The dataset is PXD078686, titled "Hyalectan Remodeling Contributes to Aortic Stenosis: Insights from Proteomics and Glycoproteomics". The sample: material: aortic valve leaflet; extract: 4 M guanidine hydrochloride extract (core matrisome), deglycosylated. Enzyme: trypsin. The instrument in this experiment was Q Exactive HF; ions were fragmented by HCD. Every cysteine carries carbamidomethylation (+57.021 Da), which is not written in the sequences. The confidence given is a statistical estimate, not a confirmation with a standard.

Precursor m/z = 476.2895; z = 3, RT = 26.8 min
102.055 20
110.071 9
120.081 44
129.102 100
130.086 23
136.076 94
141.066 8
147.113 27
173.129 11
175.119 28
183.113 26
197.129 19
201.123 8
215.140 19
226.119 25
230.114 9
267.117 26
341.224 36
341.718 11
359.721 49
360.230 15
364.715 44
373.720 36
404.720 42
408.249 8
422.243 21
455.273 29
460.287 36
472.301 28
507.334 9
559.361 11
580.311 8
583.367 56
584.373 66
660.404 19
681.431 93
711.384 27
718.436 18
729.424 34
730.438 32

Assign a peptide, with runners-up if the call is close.
RAINKYPPINLK [99%]

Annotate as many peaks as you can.
- y1, 147.11
- y5, 584.37
- y6, 681.43
- b3, 341.22
- b4, 455.27
- b5, 583.37
- b6++, 373.72
- b7++, 422.24
- y1-H2O, 129.10
- y1-NH3, 130.09
- b6-H2O++, 364.72
- imm Y, 136.08

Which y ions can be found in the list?
y1, y5 and y6.

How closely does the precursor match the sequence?
A theoretical m/z of 476.2891 puts the error at +0.7 ppm.